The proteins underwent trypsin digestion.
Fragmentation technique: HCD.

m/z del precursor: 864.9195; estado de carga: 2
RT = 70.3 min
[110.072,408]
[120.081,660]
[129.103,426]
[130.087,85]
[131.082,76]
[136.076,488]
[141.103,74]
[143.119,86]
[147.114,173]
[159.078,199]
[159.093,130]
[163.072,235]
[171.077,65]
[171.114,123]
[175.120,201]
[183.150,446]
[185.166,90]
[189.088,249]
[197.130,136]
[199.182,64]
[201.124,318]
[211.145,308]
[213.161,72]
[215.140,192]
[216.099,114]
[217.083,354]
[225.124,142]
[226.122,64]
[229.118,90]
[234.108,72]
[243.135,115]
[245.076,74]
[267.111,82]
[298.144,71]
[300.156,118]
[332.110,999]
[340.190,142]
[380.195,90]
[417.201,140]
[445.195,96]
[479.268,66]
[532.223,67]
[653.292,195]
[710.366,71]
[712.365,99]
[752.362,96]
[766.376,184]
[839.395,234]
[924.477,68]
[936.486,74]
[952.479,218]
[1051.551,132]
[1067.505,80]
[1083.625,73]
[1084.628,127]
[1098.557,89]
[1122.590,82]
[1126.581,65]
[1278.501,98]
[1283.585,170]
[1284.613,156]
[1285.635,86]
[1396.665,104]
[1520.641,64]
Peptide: SEDISVSDAIHEVIASG 50%; alternatively SEDISVSDAIHEIVASG 40%
Precursor neutral mass: 1727.824 Da
Peak assignments (best match):
  163.072 y(2)
  234.108 y(3)
  712.365 y(7)
  1098.557 y(11)
  217.083 b(2)
  332.110 b(3)
  445.195 b(4)
  532.223 b(5)
  1283.585 b(12)
  216.099 y(3)-18
  189.088 a(2)
  417.201 a(4)
  300.156 internal-DAI
  380.195 internal-IHE
  110.072 Imm-H